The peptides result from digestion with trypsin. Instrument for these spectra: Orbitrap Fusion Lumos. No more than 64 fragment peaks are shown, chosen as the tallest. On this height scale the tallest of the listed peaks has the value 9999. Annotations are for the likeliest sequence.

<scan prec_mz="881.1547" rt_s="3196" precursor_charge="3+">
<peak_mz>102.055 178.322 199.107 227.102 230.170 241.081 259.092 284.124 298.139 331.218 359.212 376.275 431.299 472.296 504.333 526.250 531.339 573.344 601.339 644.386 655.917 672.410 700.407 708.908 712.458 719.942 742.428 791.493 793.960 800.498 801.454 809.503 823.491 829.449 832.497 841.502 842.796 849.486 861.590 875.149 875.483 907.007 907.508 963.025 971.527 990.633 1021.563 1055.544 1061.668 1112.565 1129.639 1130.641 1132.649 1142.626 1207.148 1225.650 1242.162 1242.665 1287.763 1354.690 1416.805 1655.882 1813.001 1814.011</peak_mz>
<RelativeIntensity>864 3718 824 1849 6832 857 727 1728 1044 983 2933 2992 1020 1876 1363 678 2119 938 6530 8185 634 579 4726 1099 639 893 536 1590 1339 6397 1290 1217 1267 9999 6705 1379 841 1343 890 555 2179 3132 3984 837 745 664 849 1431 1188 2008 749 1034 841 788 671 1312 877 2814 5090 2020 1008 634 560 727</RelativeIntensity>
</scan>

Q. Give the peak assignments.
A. {"102.055": "imm. E", "199.107": "internal EP-CO", "227.102": "internal EP", "230.170": "intact tag", "284.124": "internal PEG", "298.139": "internal PEA", "331.218": "a1", "359.212": "b1", "376.275": "y1", "431.299": "y3^2", "472.296": "b2", "504.333": "y2", "526.250": "internal PEGLE", "531.339": "y5^2", "573.344": "a3", "601.339": "b3", "644.386": "y7^2", "672.410": "a4", "700.407": "b4", "708.908": "y8^2", "793.960": "y10^2", "801.454": "a5", "829.449": "b5", "861.590": "y3", "875.149": "prec-H2O^3", "875.483": "prec-NH3^3", "907.007": "y12^2", "907.508": "y12^2 13C", "971.527": "y13^2", "990.633": "y4", "1055.544": "b7", "1061.668": "y5", "1112.565": "b8", "1225.650": "b9", "1287.763": "y7", "1354.690": "b10", "1416.805": "y8", "1813.001": "y12", "1814.011": "y12 13C"}

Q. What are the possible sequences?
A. [+229.1629]-Q[+0.9840]LEVEPEGLEPEAEK[+229.1629]QK[+229.1629] [99%]

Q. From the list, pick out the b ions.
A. b1, b2, b3, b4, b5, b7, b8, b9 and b10.

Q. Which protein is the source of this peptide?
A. Lon protease homolog, mitochondrial (Lonp1, Q8CGK3), residues 207 to 223.